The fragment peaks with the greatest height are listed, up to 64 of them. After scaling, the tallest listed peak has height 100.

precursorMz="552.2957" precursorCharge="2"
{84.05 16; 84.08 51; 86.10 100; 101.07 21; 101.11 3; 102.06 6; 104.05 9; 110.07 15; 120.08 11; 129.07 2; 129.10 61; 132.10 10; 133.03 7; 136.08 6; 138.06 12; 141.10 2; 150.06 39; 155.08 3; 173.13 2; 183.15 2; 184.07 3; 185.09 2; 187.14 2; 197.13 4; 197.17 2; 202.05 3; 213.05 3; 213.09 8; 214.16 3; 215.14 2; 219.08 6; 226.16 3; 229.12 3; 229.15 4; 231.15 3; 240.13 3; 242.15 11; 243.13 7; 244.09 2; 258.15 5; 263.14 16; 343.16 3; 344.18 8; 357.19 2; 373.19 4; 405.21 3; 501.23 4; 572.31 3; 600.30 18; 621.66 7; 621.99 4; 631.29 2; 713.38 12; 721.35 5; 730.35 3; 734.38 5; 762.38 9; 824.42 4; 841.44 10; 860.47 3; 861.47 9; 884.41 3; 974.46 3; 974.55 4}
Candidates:
1) KEDQVIQLM - high
Mods: none; Bonds covered: 6 of 8; From protein: Dolichyl-diphosphooligosaccharide--protein glycosyltransferase subunit 2 (RPN2, P04844); Protein's organism: Homo sapiens; Observed mass: 1102.577 Da; Order not fixed by the main ion series: K1-E2, D3-Q4
Peaks accounted for:
{84.05 16 (imm. E-H2O); 84.08 51 (imm. K-NH3); 86.10 100 (imm. L/I); 101.07 21 (imm. Q); 101.11 3 (a1); 102.06 6 (imm. E); 104.05 9 (imm. M); 110.07 15 (unassigned); 120.08 11 (unassigned); 129.07 2 (unassigned); 129.10 61 (unassigned); 132.10 10 (unassigned); 133.03 7 (unassigned); 136.08 6 (unassigned); 138.06 12 (unassigned); 141.10 2 (unassigned); 150.06 39 (y1); 155.08 3 (unassigned); 173.13 2 (unassigned); 183.15 2 (unassigned); 184.07 3 (unassigned); 185.09 2 (unassigned); 187.14 2 (unassigned); 197.13 4 (unassigned); 197.17 2 (unassigned); 202.05 3 (unassigned); 213.05 3 (unassigned); 213.09 8 (unassigned); 214.16 3 (unassigned); 215.14 2 (unassigned); 219.08 6 (unassigned); 226.16 3 (unassigned); 229.12 3 (unassigned); 229.15 4 (unassigned); 231.15 3 (unassigned); 240.13 3 (b2-H2O); 242.15 11 (unassigned); 243.13 7 (unassigned); 244.09 2 (unassigned); 258.15 5 (b2); 263.14 16 (y2); 343.16 3 (internal DQV); 344.18 8 (unassigned); 357.19 2 (b6 2+); 373.19 4 (y3-H2O); 405.21 3 (unassigned); 501.23 4 (b4); 572.31 3 (a5); 600.30 18 (b5); 621.66 7 (unassigned); 621.99 4 (unassigned); 631.29 2 (unassigned); 713.38 12 (b6); 721.35 5 (unassigned); 730.35 3 (unassigned); 734.38 5 (unassigned); 762.38 9 (unassigned); 824.42 4 (b7-NH3); 841.44 10 (b7); 860.47 3 (unassigned); 861.47 9 (unassigned); 884.41 3 (unassigned); 974.46 3 (unassigned); 974.55 4 (unassigned)}

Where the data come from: The origin of the sample is Homo sapiens. Conditions of this sample: strain: HAP1; material: cultured cells; extract: HLA class I immunopeptides (W6/32 immunoprecipitation). The samples were not digested with a protease. Instrument used: Q Exactive HF. Fragmentation used: HCD.